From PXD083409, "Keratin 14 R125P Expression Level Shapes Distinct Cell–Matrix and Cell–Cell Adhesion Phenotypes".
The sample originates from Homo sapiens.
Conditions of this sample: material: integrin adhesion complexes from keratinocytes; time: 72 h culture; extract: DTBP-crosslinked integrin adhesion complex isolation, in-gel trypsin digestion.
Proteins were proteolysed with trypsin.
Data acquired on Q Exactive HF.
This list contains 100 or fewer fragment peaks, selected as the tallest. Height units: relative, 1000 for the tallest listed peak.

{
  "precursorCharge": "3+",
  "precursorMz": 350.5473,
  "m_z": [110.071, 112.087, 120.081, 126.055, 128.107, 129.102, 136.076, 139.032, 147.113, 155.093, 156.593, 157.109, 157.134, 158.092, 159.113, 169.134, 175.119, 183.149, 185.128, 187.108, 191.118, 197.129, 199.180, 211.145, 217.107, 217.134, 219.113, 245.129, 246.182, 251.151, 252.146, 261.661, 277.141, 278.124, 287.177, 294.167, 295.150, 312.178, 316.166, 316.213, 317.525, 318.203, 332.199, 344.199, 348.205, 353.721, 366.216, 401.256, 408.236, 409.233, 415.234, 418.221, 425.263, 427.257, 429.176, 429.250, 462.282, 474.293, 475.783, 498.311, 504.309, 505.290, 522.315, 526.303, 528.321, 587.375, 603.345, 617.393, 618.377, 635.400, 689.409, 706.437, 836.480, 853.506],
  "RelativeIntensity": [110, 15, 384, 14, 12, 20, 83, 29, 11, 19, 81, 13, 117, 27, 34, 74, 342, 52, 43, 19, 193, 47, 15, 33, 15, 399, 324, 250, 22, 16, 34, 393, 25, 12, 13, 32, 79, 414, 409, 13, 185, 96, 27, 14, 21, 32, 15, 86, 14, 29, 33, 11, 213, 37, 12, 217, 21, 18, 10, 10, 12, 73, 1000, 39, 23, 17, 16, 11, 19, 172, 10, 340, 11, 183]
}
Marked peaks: {"175.119": "y1 +R", "312.178": "y2 +H", "156.593": "y2^2+", "425.263": "y3 +L", "522.315": "y4 +P", "261.661": "y4^2+", "635.400": "y5 +L", "318.203": "y5^2+", "706.437": "y6 +A", "353.721": "y6^2+", "853.506": "y7 +F", "427.257": "y7^2+", "475.783": "y8^2+ +P", "317.525": "y8^3+", "197.129": "b2 +VP", "344.199": "b3 +F", "415.234": "b4 +A", "528.321": "b5 +L", "157.109": "y1-H2O", "158.092": "y1-NH3", "294.167": "y2-H2O", "295.150": "y2-NH3", "408.236": "y3-NH3", "504.309": "y4-H2O", "505.290": "y4-NH3", "618.377": "y5-NH3", "689.409": "y6-NH3", "836.480": "y7-NH3", "169.134": "a2", "157.134": "int. AL-CO", "183.149": "int. LP-CO", "185.128": "int. AL", "191.118": "int. FA-CO", "211.145": "int. LP", "217.134": "int. PF-CO", "219.113": "int. FA", "245.129": "int. PF", "251.151": "int. LH", "316.166": "int. PFA", "332.199": "int. FAL", "348.205": "int. PLH", "429.250": "int. PFAL", "526.303": "int. PFALP", "110.071": "imm(H)", "112.087": "imm(R-NH3)", "120.081": "imm(F)"}
Interpretation: VPFALPLHR [99%]
Modified residues: none; Elemental formula: C51H80N14O10; Calculated mass: 1048.6182 Da; Mass error: +1.8 ppm; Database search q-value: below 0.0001; Protein: ADAMTS-like protein 4 (ADAMTSL4, Q6UY14); Position in protein: 162-170; Protein's organism: Homo sapiens; Order not fixed by the main ion series: none